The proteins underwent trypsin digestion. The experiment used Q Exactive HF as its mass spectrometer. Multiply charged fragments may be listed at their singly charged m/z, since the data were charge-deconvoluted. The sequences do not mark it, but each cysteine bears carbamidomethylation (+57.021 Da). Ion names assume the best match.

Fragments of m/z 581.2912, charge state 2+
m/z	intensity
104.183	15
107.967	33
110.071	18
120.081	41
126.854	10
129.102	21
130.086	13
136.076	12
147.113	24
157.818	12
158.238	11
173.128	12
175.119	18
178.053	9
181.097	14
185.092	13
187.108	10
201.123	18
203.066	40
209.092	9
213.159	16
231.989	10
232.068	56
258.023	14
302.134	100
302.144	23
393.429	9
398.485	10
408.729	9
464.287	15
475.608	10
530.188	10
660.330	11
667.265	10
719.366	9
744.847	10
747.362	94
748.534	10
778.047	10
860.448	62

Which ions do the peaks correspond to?
y1: 175.119
y5: 660.330
y6: 747.362
y7: 860.448
b2: 203.066
b3: 302.134

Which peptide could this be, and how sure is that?
SDVLSQDELR
Reliability: almost certain

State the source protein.
Centriole and centriolar satellite protein OFD1 (Ofd1, Q80Z25), residues 10 to 19.

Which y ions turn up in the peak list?
y1, y5, y6 and y7.

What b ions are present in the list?
b2 and b3.